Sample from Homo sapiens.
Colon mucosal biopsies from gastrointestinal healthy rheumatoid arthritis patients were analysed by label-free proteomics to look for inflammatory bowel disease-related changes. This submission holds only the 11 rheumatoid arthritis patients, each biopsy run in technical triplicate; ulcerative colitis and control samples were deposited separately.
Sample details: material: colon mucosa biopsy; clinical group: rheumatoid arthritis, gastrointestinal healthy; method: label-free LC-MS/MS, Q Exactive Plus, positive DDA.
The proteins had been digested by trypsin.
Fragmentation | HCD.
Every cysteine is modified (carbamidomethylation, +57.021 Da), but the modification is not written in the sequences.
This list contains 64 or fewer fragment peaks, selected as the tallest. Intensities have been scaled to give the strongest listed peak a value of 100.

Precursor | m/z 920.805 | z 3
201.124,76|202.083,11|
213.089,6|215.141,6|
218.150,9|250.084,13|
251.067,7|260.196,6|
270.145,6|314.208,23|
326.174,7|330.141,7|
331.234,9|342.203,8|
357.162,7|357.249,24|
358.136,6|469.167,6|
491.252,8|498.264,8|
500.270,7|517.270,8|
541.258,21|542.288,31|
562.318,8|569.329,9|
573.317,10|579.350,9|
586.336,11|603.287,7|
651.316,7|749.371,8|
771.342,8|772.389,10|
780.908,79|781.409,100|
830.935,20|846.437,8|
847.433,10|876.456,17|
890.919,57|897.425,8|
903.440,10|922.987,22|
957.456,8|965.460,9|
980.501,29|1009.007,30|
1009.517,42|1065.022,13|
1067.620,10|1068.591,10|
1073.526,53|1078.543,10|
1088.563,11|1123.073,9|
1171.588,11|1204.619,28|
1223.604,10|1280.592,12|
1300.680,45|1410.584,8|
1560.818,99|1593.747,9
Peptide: SLLSNVEGDNAVPMQHNNRPTQPLK selected as M+1
Posterior probability: 90%
Runners-up: none
Modifications: none
Monoisotopic mass: 2758.3821 Da
Matched intensity: 58%
Protein match: Carbonic anhydrase 1 (CA1, P00915)
Position in protein: 229-253
Protein's organism: Homo sapiens
Stretches of unproven order: S1-L2, S4-N5, N10-V12, P13-R19, P20-Q22, L24-K25
Peak labels:
m/z 201.124: b2+
m/z 202.083: internal-SN
m/z 260.196: y2+
m/z 314.208: b3+
m/z 342.203: y6++
m/z 357.162: internal-PMQ
m/z 357.249: y3+
m/z 358.136: internal-GDNA
m/z 498.264: b5-NH3+
m/z 569.329: y5-NH3+
m/z 772.389: y13-NH3++
m/z 780.908: y13++
m/z 781.409: y13++ 13C
m/z 897.425: b9-H2O+
m/z 922.987: y16++
m/z 980.501: y17++
m/z 1009.007: y18++
m/z 1009.517: y18++ 13C
m/z 1065.022: y19-NH3++
m/z 1073.526: y19++
m/z 1123.073: y20++
m/z 1171.588: y21-NH3++
m/z 1223.604: y22++
m/z 1560.818: y13+